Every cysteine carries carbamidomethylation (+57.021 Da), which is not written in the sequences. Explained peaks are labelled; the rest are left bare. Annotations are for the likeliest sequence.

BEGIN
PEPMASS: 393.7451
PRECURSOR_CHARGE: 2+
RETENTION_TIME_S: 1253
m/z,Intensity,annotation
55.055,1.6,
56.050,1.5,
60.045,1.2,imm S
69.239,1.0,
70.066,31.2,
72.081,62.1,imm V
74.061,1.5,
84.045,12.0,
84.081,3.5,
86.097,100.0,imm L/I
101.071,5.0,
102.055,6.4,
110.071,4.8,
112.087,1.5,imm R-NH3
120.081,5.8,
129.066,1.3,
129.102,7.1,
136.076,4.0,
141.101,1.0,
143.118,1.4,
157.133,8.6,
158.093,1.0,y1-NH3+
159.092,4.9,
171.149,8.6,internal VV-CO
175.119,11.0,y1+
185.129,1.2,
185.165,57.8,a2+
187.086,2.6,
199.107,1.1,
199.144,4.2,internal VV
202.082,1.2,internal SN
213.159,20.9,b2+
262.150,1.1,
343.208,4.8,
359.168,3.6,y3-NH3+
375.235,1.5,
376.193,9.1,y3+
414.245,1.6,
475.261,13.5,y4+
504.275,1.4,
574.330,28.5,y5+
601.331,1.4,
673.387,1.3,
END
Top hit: LVVVSNR - 98%
PTMs: none | Elemental formula: C34H63N11O10 | Calculated mass: 785.4759 Da | Precursor error: -0.4 ppm | Backbone bonds with an ion: 4 of 6 | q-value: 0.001 | From protein: Trehalose-6-phosphate synthase (otsA, Q8XCE7) | Species: Escherichia coli | Residues whose order the peaks leave open: L1-V2, S5-N6

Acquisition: Biological source: Escherichia coli. Sample details: run type: fraction series; material: cells; pool: peptides of all growth temperatures (37°C and 42°C); extract: high pH reversed-phase peptide fraction. Proteins were proteolysed with trypsin. Instrument for these spectra: Q Exactive.